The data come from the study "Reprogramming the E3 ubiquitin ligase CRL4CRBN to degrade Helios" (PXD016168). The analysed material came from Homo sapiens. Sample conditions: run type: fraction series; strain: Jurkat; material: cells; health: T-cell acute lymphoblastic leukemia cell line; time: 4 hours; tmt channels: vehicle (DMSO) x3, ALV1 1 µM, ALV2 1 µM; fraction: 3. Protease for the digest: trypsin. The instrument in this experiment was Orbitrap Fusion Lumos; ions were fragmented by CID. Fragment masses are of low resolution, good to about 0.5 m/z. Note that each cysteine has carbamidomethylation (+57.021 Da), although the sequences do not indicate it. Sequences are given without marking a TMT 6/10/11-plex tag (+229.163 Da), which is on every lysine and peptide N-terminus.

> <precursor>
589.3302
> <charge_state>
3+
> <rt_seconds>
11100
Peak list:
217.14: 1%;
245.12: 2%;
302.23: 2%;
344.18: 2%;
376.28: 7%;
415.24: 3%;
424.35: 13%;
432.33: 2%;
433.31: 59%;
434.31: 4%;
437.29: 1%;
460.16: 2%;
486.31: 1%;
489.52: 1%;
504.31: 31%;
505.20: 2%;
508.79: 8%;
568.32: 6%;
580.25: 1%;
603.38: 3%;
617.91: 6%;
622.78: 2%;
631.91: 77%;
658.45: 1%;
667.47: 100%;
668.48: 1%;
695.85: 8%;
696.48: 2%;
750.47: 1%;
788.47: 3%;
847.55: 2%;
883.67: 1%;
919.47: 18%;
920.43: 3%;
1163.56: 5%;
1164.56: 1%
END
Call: LCLGDMPFVAGK
Match probability: 99%
Formula: C74[13C]8H134N16[15N]2O20S2 | Error: +0.9 ppm | Matched intensity: 90% | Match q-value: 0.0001 | Taxon: Homo sapiens | Stretches of unproven order: L1-D5
Interpreted peaks:
- 376.28: y1 +K
- 433.31: y2 +G
- 504.31: y3 +A
- 603.38: y4 +V
- 750.47: y5 +F
- 847.55: y6 +P
- 424.35: y6++
- 788.47: b5
- 919.47: b6 +M
- 508.79: b7++ +P
- 1163.56: b8 +F
- 631.91: b9++ +V
- 667.47: b10++ +A
- 695.85: b11++ +G
- 434.31: y2 iso1
- 505.20: y3 iso1
- 920.43: b6 iso1
- 1164.56: b8 iso1